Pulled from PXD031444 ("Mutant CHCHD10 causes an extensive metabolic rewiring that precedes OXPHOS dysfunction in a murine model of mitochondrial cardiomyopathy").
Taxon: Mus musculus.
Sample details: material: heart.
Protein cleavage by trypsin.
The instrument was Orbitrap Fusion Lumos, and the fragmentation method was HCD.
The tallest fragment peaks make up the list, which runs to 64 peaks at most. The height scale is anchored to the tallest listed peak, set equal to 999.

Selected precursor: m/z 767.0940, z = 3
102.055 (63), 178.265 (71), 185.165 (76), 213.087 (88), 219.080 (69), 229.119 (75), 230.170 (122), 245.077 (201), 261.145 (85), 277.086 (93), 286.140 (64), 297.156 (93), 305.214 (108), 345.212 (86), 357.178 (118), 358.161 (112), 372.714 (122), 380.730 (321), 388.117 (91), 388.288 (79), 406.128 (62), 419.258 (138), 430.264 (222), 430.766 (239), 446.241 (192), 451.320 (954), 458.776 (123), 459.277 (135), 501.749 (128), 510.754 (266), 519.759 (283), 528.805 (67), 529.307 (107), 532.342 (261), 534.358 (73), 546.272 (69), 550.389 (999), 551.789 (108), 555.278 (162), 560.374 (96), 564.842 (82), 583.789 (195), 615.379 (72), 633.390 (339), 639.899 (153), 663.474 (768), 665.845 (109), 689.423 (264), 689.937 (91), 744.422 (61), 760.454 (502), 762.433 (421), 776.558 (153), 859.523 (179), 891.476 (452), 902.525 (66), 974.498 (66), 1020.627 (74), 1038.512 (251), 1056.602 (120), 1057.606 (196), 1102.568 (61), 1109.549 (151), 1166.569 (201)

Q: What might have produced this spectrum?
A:
#1 [TMTpro]-NLTEEM[Oxidation]AGLDEIIVK[TMTpro] (99%)

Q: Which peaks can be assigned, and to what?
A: 102.055 -> imm(E), 219.080 -> int. M[Oxidation]A, 229.119 -> int. LD, 245.077 -> int. DE, 277.086 -> int. EM[Oxidation], 286.140 -> int. GLD, 305.214 -> whole tag, 357.178 -> int. AGLD, 358.161 -> int. LDE, 388.117 -> int. EEM[Oxidation]-18, 406.128 -> int. EEM[Oxidation], 419.258 -> b1, 451.320 -> y1, 532.342 -> b2, 550.389 -> y2, 615.379 -> b3-18, 633.390 -> b3, 663.474 -> y3, 744.422 -> b4-18, 762.433 -> b4, 776.558 -> y4, 891.476 -> b5, 1020.627 -> y6, 1038.512 -> b6, 1102.568 -> b8-64, 1109.549 -> b7, 1166.569 -> b8

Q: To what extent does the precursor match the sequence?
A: Error -1.6 ppm vs. calculated m/z 767.0952.

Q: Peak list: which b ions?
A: b1, b2, b3, b4, b5, b6, b7 and b8.

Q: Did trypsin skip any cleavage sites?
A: Zero missed sites.

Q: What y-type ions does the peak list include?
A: y1, y2, y3, y4 and y6.